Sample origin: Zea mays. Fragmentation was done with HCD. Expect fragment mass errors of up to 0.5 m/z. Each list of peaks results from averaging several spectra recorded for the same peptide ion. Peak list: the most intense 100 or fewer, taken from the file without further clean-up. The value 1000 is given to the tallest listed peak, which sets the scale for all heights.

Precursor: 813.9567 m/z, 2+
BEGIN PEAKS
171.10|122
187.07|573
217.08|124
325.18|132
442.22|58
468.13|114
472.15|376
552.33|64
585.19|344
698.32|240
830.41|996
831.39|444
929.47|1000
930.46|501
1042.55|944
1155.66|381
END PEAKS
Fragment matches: 830.41 is y7 | 929.47 is y8 | 1042.55 is y9 | 1155.66 is y10 | 472.15 is b4 | 585.19 is b5 | 698.32 is b6 | 187.07 is a2 | 831.39 is y7 M+1 | 930.46 is y8 M+1
Best match: DVEQLLVSLILDNR (prob. 90%)
Modified residues: none
Elemental formula: C71H123N19O24
Bond coverage: 4 of 13
Residues whose order the peaks leave open: D1-Q4, S8-R14